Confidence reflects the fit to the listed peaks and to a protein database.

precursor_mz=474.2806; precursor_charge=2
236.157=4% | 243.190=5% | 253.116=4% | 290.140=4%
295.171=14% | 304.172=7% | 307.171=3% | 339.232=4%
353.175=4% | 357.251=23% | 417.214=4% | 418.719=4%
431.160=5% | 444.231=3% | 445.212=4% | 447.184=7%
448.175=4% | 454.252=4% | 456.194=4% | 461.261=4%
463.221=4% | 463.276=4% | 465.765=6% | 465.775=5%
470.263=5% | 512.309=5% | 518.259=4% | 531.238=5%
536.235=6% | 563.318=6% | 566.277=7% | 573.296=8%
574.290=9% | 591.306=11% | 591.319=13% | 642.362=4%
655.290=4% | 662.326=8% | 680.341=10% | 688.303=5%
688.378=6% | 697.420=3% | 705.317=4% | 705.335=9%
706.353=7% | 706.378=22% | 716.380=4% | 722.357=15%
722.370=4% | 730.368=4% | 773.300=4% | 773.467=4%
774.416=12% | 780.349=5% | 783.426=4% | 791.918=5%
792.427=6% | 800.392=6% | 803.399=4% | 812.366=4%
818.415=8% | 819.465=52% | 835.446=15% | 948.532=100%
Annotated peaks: y3 +PLK = 357.251, y6 +DSF = 706.378, y7 +L = 819.465, b5 = 591.319, b6 +P = 688.378, b5-H2O = 573.296, b5-NH3 = 574.290, a5 = 563.318, parent-NH3++ = 465.765, internal LDSF = 463.221
First choice: KLDSFPLK
Posterior probability: 0.95
Competing matches: none in contention
Modifications: none; Elemental formula: C45H74N10O12; Calculated monoisotopic mass: 946.5488 Da; Error: -2.2 ppm; Explained intensity: 27%; Cleavages seen: 4 of 7

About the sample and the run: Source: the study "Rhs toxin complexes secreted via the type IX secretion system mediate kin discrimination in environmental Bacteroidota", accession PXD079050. Taxon: Chryseobacterium nematophagum. The study asks how Rhs toxin complexes (RtnA, RtnB, RtnC) of Chryseobacterium nematophagum are secreted and whether secretion depends on the type IX secretion system. Culture supernatant proteins (secretomes) from wild type and a T9SS mutant were compared by label-free proteomics, three replicates each. The protein sample was treated with trypsin for digestion. Instrument used: timsTOF HT.